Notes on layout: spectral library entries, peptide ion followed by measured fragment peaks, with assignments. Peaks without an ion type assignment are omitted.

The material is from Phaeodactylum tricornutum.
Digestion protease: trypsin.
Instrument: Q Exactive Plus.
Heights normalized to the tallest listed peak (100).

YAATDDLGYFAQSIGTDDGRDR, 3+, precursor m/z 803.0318
[1420.653,5] = y13-NH3,[1273.584,5] = y12-NH3,[1272.581,2] = y12-H2O,[1202.549,4] = y11-NH3,[1122.511,18] = y21^2
[1091.511,2] = y10,[1086.992,54] = y20^2,[1077.984,8] = y20-H2O^2,[1074.476,8] = y10-NH3,[1051.475,39] = y19^2
[1042.473,5] = y19-H2O^2,[1000.948,34] = y18^2,[987.443,4] = y9-NH3,[943.435,42] = y17^2,[934.930,4] = y17-NH3^2
[891.399,6] = y8,[885.922,55] = y16^2,[876.910,2] = y16-H2O^2,[874.353,12] = y8-NH3,[829.379,65] = y15^2
[820.381,5] = y15-H2O^2,[800.868,14] = y14^2,[719.337,24] = y13^2,[645.802,10] = y12^2,[618.295,16] = y5
[610.282,5] = y11^2,[600.282,11] = y5-H2O,[503.268,30] = y4,[485.256,13] = y4-H2O,[446.197,6] = y8^2
[439.195,4] = int(GYFA),[407.190,2] = b4,[403.144,8] = int(ATDD),[368.158,5] = int(GYF),[347.169,5] = int(FAQ)
[332.107,10] = int(TDD),[329.156,6] = int(DGR),[306.143,19] = b3,[290.145,2] = y2,[288.118,4] = int(ATD)
[286.139,4] = int(DLG),[270.108,5] = int(ATD-H2O),[252.136,7] = y4^2,[244.128,34] = int(AAT),[235.107,96] = b2
[229.118,5] = int(DL),[226.118,5] = int(AAT-H2O),[221.091,2] = int(GY),[217.081,5] = int(TD),[207.112,100] = a2
[201.123,8] = int(SI),[199.071,2] = int(TD-H2O),[175.119,39] = y1,[173.128,5] = int(SI-CO),[173.091,10] = int(AT)
[171.112,4] = int(LG)
Estimated confidence: very high, 99%

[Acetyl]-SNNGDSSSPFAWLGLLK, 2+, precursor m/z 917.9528
[1305.718,32] = y12,[1218.692,23] = y11,[1131.669,38] = y10,[1044.625,100] = y9,[800.498,30] = y7
[729.465,51] = y6,[672.353,9] = int(PFAWLG),[617.212,7] = b6,[600.185,12] = b6-NH3,[599.204,8] = b6-H2O
[543.385,65] = y5,[530.185,8] = b5,[522.815,6] = y9^2,[513.158,21] = b5-NH3,[512.171,12] = b5-H2O
[502.241,8] = int(PFAW),[430.300,77] = y4,[415.157,26] = b4,[398.128,7] = b4-NH3,[373.280,7] = y3
[358.135,23] = b3,[341.108,13] = b3-NH3,[340.124,8] = b3-H2O,[330.144,5] = a3,[316.164,25] = int(PFA)
[287.097,7] = int(NGD),[284.195,21] = int(LGL),[260.195,41] = y2,[245.129,8] = int(PF),[244.091,8] = b2
[229.093,12] = int(NN),[226.081,28] = b2-H2O,[171.112,5] = int(LG),[159.091,12] = imm W,[147.112,41] = y1
[143.117,6] = int(LG-CO),[130.086,10] = y1-NH3,[130.049,7] = b1,[129.102,36] = y1-H2O
Estimated confidence: very high, 99%

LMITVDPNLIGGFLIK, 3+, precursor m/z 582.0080
[1071.659,16] = y10,[884.451,9] = b8,[860.551,7] = y8,[747.473,53] = y7,[673.364,16] = b6
[634.391,100] = y6,[577.370,4] = y5,[459.258,4] = b4,[441.251,6] = b4-H2O,[429.235,6] = int(ITVD)
[375.200,42] = int(IGGF),[327.130,9] = int(DPN),[325.185,20] = int(PNL),[284.196,8] = int(LIG),[262.118,37] = int(GGF)
[260.196,26] = y2,[245.130,45] = b2,[227.175,5] = int(LI),[217.136,66] = a2,[215.138,20] = int(IT)
[212.102,32] = int(PN),[201.122,8] = int(TV),[199.179,4] = int(LI-CO),[197.127,6] = int(IT-H2O),[187.143,7] = y3^2
[173.128,16] = int(TV-CO),[147.112,18] = y1,[130.086,9] = y1-NH3,[129.102,18] = y1-H2O,[120.081,40] = imm F
Estimated confidence: very high, 99%

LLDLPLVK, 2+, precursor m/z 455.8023
[797.506,3] = y7,[684.427,10] = y6,[569.396,4] = y5,[439.254,6] = int(LDLP),[342.201,1] = b3
[326.167,5] = int(DLP),[310.211,6] = int(PLV),[246.180,7] = y2,[229.117,2] = int(LD),[228.169,1] = y2-H2O
[227.173,4] = b2,[211.143,9] = int(LP),[201.122,2] = int(LD-CO),[199.179,25] = a2,[183.148,4] = int(LP-CO)
[147.112,6] = y1,[130.085,3] = y1-NH3,[129.102,8] = y1-H2O,[86.097,100] = imm L/I,[84.081,5] = imm K-NH3
[72.081,15] = imm V,[70.066,16] = imm P
Estimated confidence: very high, 99%

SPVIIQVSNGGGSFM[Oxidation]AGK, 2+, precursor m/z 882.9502
[1481.740,6] = y15,[1417.745,5] = y15-CH4SO,[1368.657,17] = y14,[1304.652,14] = y14-CH4SO,[1255.572,14] = y13
[1238.549,12] = y13-NH3,[1237.553,3] = y13-H2O,[1191.574,11] = y13-CH4SO,[1127.510,19] = y12,[1110.486,1] = y12-NH3
[1063.515,16] = y12-CH4SO,[1028.443,32] = y11,[964.444,23] = y11-CH4SO,[941.412,9] = y10,[924.391,1] = y10-NH3
[877.409,7] = y10-CH4SO,[827.370,13] = y9,[770.345,6] = y8,[763.370,9] = y9-CH4SO,[737.452,6] = b7
[713.321,5] = y7,[656.306,4] = y6,[638.387,10] = b6,[620.371,3] = b6-H2O,[592.304,3] = y6-CH4SO
[569.275,6] = y5,[551.353,4] = int(PVIIQ),[510.327,19] = b5,[505.275,4] = y5-CH4SO,[492.315,3] = b5-H2O
[482.332,7] = a5,[423.295,5] = int(PVII),[422.206,10] = y4,[397.243,60] = b4,[379.233,6] = b4-H2O
[369.249,22] = a4,[358.208,6] = y4-CH4SO,[355.231,6] = int(IIQ),[341.218,2] = int(IQV),[310.211,14] = int(PVI)
[284.159,100] = b3,[275.170,8] = y3,[266.149,12] = b3-H2O,[258.143,4] = y3-NH3,[242.148,9] = int(IQ)
[228.133,3] = int(QV),[227.174,3] = int(II),[213.159,3] = int(VI),[204.133,8] = y2,[200.139,2] = int(QV-CO)
[199.179,4] = int(II-CO),[197.128,12] = int(PV),[187.107,11] = y2-NH3,[186.122,1] = y2-H2O,[185.164,3] = int(VI-CO)
[185.091,27] = b2,[169.133,9] = int(PV-CO),[157.097,11] = a2,[147.112,4] = y1,[130.086,3] = y1-NH3
[129.102,10] = y1-H2O
Estimated confidence: very high, 99%

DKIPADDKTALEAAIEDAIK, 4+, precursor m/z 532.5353
[883.448,4] = b8,[830.455,16] = y8,[759.422,27] = y7,[688.386,60] = y6,[649.340,4] = b12^2
[640.328,11] = b6,[628.294,4] = int(PADDKT),[584.807,7] = b11^2,[575.303,100] = y5,[557.294,18] = y5-H2O
[528.270,8] = b10^2,[527.246,10] = int(PADDK),[446.262,31] = y4,[429.197,24] = int(AIED),[399.150,17] = int(PADD)
[358.159,11] = int(IED),[357.213,98] = b3,[344.696,11] = y6^2,[340.187,10] = b3-NH3,[339.202,37] = b3-H2O
[331.232,16] = y3,[329.217,12] = a3,[316.113,32] = int(EDA),[300.154,4] = int(DAI),[298.103,9] = int(EDA-H2O)
[284.124,9] = int(PAD),[260.196,18] = y2,[244.129,71] = b2,[226.118,40] = b2-H2O,[147.113,32] = y1
Estimated confidence: very high, 99%